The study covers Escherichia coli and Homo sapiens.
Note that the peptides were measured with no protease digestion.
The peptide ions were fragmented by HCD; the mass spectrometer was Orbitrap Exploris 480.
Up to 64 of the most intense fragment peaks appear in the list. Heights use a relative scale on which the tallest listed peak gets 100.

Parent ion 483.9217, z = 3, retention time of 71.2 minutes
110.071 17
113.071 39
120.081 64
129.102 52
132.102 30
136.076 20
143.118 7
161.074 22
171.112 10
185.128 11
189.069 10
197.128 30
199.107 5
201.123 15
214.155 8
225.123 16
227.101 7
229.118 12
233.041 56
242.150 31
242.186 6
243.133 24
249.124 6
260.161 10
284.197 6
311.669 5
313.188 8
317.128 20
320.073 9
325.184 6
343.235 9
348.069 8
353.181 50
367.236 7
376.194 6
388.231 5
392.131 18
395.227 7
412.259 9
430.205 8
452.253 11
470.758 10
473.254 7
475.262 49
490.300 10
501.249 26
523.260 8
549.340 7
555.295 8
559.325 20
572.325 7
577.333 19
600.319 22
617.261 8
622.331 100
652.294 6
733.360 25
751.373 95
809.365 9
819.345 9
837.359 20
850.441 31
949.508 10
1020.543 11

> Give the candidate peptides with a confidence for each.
{"GMQLAVVEFSRNV": "very strong"}

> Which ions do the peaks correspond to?
immonium F: 120.08
int(AV-CO): 143.12
a2: 161.07
int(AV): 171.11
int(LA): 185.13
b2: 189.07
int(VE-CO): 201.12
int(QL-CO): 214.16
int(VE): 229.12
int(QL): 242.15
int(LAV): 284.20
y5 2+: 311.67
int(QLA): 313.19
b3: 317.13
y6 2+: 376.19
y3: 388.23
a5: 473.25
y4: 475.26
b5: 501.25
a6: 572.33
b6: 600.32
y5: 622.33
y6-H2O: 733.36
y6: 751.37
y7: 850.44
y8: 949.51
y9: 1020.54

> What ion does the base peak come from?
It is y5 at m/z 622.331: the last 5 residues (FSRNV), charge 1+.

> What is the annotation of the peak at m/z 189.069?
The peak at m/z 189.069 is b2: the first 2 residues (GM), charge 1+.

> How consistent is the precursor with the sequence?
Taking 483.9221 as the calculated m/z, the error equals -0.9 ppm.

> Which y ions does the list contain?
y3, y4, y5, y6, y7, y8 and y9.